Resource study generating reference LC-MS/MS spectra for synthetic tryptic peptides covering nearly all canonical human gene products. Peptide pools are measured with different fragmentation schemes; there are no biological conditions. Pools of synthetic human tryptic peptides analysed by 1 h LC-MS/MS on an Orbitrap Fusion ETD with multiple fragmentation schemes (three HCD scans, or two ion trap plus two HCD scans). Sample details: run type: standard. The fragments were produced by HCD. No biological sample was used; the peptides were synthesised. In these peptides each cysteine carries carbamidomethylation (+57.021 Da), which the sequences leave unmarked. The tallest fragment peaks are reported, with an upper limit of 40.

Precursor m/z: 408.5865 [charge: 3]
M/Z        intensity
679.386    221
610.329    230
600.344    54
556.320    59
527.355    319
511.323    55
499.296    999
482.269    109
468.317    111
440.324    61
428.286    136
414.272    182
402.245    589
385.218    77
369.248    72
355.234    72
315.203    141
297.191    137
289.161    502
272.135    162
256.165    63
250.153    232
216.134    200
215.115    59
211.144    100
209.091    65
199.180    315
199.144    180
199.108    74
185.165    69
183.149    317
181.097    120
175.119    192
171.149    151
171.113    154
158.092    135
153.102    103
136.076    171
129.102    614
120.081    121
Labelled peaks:
175.119  y1 +R
289.161  y3 +GG
402.245  y4 +L
499.296  y5 +P
250.153  y5(2+)
600.344  y6 +T
216.134  b2 +SK
315.203  b3 +V
414.272  b4 +V
527.355  b5 +L
158.092  y1-17
215.115  y2-17
272.135  y3-17
385.218  y4-17
482.269  y5-17
679.386  y7-18
199.108  b2-17
297.191  b3-18
171.113  int. LG
171.149  int. VV-28
183.149  int. LP-28
199.144  int. VV
211.144  int. LP
440.324  int. KVVL
Top hit: SKVVLPTPLGGR
Match probability: 0.99
Other possibilities: none in contention
Theoretical neutral mass: 1222.7398 Da
Mass error: -1.7 ppm
Backbone bonds with an ion: 9 of 11
Measured neutral mass: 1222.738 Da